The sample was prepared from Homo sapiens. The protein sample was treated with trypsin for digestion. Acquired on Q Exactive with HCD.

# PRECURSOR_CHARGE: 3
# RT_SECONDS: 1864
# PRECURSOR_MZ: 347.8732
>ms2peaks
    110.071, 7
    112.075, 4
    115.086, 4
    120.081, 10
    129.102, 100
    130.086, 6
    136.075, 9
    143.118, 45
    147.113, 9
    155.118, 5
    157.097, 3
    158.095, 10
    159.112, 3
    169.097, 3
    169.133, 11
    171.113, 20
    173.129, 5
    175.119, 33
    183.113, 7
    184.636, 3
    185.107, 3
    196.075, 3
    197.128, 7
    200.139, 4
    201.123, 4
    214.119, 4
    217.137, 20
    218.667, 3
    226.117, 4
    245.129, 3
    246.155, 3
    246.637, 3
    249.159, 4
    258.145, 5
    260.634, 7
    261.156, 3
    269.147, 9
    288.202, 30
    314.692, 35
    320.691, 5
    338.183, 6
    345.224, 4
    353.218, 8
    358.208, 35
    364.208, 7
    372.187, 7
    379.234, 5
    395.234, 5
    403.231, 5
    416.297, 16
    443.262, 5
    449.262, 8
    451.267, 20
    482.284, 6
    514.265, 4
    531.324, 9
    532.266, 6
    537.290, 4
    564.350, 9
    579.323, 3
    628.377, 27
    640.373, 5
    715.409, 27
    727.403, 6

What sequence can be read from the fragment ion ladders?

With m/z 347.8732 and charge 3+, the precursor has a neutral mass of 1040.598 Da.

Here is the y series, read from the C-terminus and starting from water plus a proton (19.018):
y1 175.119: +156.101 = R
y2 288.202: +113.083 = L/I
y3 416.297: +128.095 = K
y4 531.324: +115.027 = D
y5 628.377: +97.053 = P
y6 715.409: +87.032 = S
The whole peptide (MH+) lies 326.20 above the last y ion, matching unidentified residues

Starting from a proton (1.007), the b series reads from the N-terminus:
b1 157.097: +156.090 = V with the terminal +57.02
b2 214.119: +57.022 = G

b 214.119 plus y 715.409 differs from the neutral mass plus two protons by 113.08 = L/I

The match is the peptide (cam)-VGISPDKLR. Its calculated mass is 1040.598 Da. The masses do not tell L from I, so that choice is not read from the ladders.

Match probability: 85%
Fragment assignments: a1 (129.102) | GI-CO internal (143.118) | b1 (157.097) | GI internal (171.113) | IS-CO internal (173.129) | y1 (175.119) | IS-H2O internal (183.113) | y3-NH3 2+ (200.139) | IS internal (201.123) | b2 (214.119) | GIS internal (258.145) | y2 (288.202) | y5 2+ (314.692) | y6 2+ (358.208) | y3 (416.297) | y8 2+ (443.262) | y4 (531.324) | y5 (628.377) | y6 (715.409)